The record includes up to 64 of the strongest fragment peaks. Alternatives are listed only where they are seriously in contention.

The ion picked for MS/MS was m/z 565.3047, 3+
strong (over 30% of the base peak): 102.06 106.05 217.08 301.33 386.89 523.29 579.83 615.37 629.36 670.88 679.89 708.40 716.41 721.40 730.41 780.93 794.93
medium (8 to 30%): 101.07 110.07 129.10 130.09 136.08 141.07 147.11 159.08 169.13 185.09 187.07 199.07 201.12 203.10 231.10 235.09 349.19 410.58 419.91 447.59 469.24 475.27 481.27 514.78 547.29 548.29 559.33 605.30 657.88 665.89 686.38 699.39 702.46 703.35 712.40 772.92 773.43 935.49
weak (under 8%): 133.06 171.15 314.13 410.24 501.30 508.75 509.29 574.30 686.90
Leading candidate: RQQLRHPELVTTES
ID confidence: very strong, 99%
Lower-ranked matches: nothing close
Molecular formula: C71H120N24O24
Calculated mass: 1692.8907 Da
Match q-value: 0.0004
Source protein: SEC14 domain and spectrin repeat-containing protein 1 (Sestd1, Q80UK0)
Residues: 683-696
Order taken from the database: R1-H6, P7-E8
What each peak is:
106.05  y(1)
235.09  y(2)
410.24  b(6)²⁺
523.29  b(8)²⁺
579.83  b(9)²⁺
629.36  b(10)²⁺
679.89  b(11)²⁺
730.41  b(12)²⁺
794.93  b(13)²⁺
217.08  y(2)-H2O
509.29  b(4)-NH3
514.78  b(8)-NH3²⁺
670.88  b(11)-H2O²⁺
721.40  b(12)-H2O²⁺
185.09  int TT-H2O
201.12  int VT
203.10  int TT
231.10  int TE
101.07  imm Q
102.06  imm E
110.07  imm H

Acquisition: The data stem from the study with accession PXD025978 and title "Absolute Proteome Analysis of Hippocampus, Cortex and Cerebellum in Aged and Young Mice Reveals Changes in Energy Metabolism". The sample originates from Mus musculus. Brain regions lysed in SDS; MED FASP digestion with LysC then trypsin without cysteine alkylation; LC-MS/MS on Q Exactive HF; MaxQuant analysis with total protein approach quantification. Sample conditions: strain: C57BL/10J; extract: SDS lysate, MED FASP LysC and trypsin digest. The proteins had been digested by trypsin. The instrument was Q Exactive HF, and the fragmentation method was HCD.